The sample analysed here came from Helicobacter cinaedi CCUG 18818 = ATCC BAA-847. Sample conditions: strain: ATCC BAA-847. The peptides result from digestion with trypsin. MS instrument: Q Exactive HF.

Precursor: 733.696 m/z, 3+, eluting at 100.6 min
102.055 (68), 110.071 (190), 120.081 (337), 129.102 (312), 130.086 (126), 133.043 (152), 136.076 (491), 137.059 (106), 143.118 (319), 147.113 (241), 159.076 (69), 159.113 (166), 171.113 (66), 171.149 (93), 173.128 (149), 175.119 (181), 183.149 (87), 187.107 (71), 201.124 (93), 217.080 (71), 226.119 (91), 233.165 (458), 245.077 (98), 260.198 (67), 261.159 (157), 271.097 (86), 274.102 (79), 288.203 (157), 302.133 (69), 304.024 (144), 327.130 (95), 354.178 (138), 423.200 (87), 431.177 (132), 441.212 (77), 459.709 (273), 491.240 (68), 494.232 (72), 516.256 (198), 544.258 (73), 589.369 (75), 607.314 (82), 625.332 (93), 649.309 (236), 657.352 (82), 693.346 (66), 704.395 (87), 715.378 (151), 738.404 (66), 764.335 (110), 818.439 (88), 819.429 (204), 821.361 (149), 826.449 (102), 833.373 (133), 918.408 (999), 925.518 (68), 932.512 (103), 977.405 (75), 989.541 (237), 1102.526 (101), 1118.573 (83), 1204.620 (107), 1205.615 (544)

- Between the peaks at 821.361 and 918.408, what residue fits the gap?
  The spacing comes out at 97.047. That corresponds to proline (P), residue mass 97.053.

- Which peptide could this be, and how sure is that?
  1. SVDEIPQGASIAIPGDASNMAR | 99%

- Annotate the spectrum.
  102.055 (imm E), 159.113 (a2), 175.119 (y1), 187.107 (b2), 274.102 (int. DAS), 302.133 (b3), 354.178 (int. PQGA), 431.177 (b4), 441.212 (int. PQGAS), 459.709 (y9^2), 491.240 (y4), 516.256 (y10^2), 544.258 (b5), 649.309 (y6), 764.335 (y7), 821.361 (y8), 918.408 (y9), 1102.526 (y11)

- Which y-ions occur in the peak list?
  y1, y4, y6, y7, y8, y9, y10 and y11.